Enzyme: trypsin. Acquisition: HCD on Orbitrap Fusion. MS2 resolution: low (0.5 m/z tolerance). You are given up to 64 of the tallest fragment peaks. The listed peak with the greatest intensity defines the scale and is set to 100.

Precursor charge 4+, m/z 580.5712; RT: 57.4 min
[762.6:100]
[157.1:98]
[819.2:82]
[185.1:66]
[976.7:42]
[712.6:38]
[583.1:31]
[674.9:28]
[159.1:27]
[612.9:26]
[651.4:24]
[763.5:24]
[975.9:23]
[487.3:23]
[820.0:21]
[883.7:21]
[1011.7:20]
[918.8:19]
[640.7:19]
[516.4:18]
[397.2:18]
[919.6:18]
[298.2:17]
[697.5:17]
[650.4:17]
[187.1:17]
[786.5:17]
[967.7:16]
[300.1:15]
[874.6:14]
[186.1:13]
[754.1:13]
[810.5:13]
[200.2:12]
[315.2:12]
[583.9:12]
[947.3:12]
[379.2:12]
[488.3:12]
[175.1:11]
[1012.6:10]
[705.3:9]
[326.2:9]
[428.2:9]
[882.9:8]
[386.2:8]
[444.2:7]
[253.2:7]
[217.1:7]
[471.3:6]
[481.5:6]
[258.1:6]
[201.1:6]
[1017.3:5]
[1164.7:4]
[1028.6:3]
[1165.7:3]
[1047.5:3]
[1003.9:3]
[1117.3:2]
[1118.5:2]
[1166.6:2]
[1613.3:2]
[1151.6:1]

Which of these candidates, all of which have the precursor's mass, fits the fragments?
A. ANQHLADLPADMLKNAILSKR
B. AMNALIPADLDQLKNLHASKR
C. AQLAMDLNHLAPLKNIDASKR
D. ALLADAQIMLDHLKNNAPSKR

D (ALLADAQIMLDHLKNNAPSKR). Count the b and y ions that match: 4 for A, 3 for B, 4 for C and 19 for D.

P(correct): 0.99
Labelled peaks: {"a2 or y1-H2O": 157.1, "y1": 175.1, "b2": 185.1, "b3": 298.2, "y4": 487.3, "y10++": 583.1, "y16+++": 612.9, "y11++": 640.7, "y17+++": 651.4, "y18+++": 674.9, "y19+++": 712.6, "y13++": 762.6, "y7": 786.5, "y14++": 819.2, "y15++": 882.9, "y16++": 918.8, "y17++": 975.9, "y18++": 1011.7, "y10": 1164.7, "y10 isotope": 1165.7}